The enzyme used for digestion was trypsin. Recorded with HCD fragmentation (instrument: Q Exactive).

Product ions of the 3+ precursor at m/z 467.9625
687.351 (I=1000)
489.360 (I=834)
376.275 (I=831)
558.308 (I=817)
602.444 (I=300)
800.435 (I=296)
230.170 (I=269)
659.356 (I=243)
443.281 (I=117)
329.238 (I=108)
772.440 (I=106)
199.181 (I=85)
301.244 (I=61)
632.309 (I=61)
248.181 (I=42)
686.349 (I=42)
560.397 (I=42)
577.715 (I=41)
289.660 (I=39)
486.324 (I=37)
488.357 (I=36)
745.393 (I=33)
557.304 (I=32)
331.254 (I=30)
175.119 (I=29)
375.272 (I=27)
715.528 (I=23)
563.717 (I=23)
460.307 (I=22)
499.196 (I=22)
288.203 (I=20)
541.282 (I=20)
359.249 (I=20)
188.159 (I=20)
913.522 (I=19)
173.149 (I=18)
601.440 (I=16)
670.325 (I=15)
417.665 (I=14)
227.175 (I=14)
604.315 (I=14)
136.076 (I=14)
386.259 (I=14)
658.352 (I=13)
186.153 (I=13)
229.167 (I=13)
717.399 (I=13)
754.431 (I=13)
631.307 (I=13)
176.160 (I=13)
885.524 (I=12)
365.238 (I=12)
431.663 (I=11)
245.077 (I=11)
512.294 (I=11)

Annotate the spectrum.
| m/z | ion |
|---|---|
| 376.275 | y1 +K[TMT6plex] |
| 489.360 | y2 +I |
| 602.444 | y3 +I |
| 715.528 | y4 +I |
| 329.238 | b1 +[TMT6plex]-V |
| 443.281 | b2 +N |
| 558.308 | b3 +D |
| 687.351 | b4 +E |
| 800.435 | b5 +I |
| 913.522 | b6 +I |
| 359.249 | y1-17 |
| 541.282 | b3-17 |
| 670.325 | b4-17 |
| 301.244 | a1 |
| 659.356 | a4 |
| 772.440 | a5 |
| 885.524 | a6 |
| 199.181 | II-28 internal |
| 227.175 | II internal |
| 245.077 | DE internal |
| 230.170 | tag ion |

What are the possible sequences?
[TMT6plex]-VNDEIIIK[TMT6plex], confident

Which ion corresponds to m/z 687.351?
You are looking at b4 at m/z 687.351, which corresponds to the first 4 residues (VNDE), charge 1+.

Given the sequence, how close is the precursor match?
Computed m/z 467.9621, giving +0.9 ppm error.

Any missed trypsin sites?
No missed sites.

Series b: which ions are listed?
b1, b2, b3, b4, b5 and b6.